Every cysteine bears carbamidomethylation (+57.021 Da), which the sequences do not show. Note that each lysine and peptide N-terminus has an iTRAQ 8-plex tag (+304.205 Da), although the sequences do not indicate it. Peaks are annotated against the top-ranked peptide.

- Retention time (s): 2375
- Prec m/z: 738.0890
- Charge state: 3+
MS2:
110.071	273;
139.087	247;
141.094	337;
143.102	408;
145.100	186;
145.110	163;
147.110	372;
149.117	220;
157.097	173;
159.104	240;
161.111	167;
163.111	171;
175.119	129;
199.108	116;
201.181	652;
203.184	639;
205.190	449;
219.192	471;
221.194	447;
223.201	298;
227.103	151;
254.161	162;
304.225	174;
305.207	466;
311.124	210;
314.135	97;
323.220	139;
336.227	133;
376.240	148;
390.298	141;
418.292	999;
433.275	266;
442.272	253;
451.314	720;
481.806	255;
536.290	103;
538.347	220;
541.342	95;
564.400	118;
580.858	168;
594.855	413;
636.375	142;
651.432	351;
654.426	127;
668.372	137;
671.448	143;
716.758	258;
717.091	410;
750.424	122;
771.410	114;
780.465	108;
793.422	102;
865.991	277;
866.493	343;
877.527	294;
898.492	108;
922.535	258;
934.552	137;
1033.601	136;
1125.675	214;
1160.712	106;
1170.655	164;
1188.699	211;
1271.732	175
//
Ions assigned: 451.314 is y1 +K, 564.400 is y2 +L, 651.432 is y3 +S, 780.465 is y4 +E, 877.527 is y5 +P, 771.410 is y11²⁺, 418.292 is b1 +L, 671.448 is b3 +PR, 336.227 is b3²⁺, 433.275 is b5²⁺ +PP, 481.806 is b6²⁺ +P, 1188.699 is b8 +PE, 594.855 is b8²⁺, 668.372 is b9²⁺ +M(ox), 654.426 is b3-NH3, 376.240 is b4-NH3²⁺, 1271.732 is b9-CH4SO, 390.298 is a1, 716.758 is parent-CH4SO³⁺, 314.135 is PES internal, 717.091 is parent-CH4SO³⁺ iso1
Rank 1: LPRPPPPEM(ox)PESLK, probability 99%
Modifications: oxidation on M9
Molecular formula: C86[13C]14H166N24[15N]2O27S
Error: -4.3 ppm
Explained intensity: 35%
Cleavages seen: 10 of 13
Neutral mass: 2211.245 Da
Order not shown by the fragments: P2-R3, P7-E8

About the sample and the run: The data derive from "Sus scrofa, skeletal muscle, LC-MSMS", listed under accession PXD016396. Source species: Sus scrofa domesticus. Conditions of this sample: run type: fraction series; strain: Duroc x Landrace x Large White crossbred; material: longissimus dorsi skeletal muscle; multiplexed diets: control (1.31% lysine), lysine deficiency (0.83% lysine), lysine rescue, pooled reference; fraction: 14. Cleaved with trypsin. The measurements used Orbitrap Fusion as the mass spectrometer and HCD for fragmentation.